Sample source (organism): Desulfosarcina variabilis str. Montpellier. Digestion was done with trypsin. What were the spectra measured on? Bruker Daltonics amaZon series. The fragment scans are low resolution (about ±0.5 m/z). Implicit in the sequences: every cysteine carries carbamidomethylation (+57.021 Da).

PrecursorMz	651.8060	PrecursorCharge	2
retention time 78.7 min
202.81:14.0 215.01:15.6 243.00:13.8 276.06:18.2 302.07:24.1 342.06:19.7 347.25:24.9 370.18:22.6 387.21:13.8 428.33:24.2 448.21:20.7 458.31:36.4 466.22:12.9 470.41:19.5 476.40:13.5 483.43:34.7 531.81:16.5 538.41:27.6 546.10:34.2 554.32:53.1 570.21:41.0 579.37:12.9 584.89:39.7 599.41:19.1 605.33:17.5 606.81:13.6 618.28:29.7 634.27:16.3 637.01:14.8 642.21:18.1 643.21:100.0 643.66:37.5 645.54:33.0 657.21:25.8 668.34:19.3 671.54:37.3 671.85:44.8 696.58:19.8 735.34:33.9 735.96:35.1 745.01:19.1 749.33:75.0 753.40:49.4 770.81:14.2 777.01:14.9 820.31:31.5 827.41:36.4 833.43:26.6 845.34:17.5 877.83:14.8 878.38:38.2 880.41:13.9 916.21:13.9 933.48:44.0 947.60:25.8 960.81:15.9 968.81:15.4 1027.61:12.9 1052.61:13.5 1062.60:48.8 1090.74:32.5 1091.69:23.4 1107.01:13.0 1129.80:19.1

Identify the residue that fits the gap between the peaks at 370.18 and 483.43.
The step is 113.25; leucine or isoleucine (L/I) has residue mass 113.08 and matches it.

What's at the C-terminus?
Arginine, R.

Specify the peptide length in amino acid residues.
Number of residues: 12.

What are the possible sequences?
IANAIAMCDPAR
ID confidence: confident

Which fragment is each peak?
370.18  b4
458.31  y4
466.22  b5-17
483.43  b5
554.32  b6
618.28  y5
643.21  precursor-18(2+)
643.66  precursor-17(2+)
668.34  b7-17
749.33  y6
820.31  y7
827.41  b8-18
845.34  b8
933.48  y8

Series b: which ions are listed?
b4, b5, b6 and b8.

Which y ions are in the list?
y4, y5, y6, y7 and y8.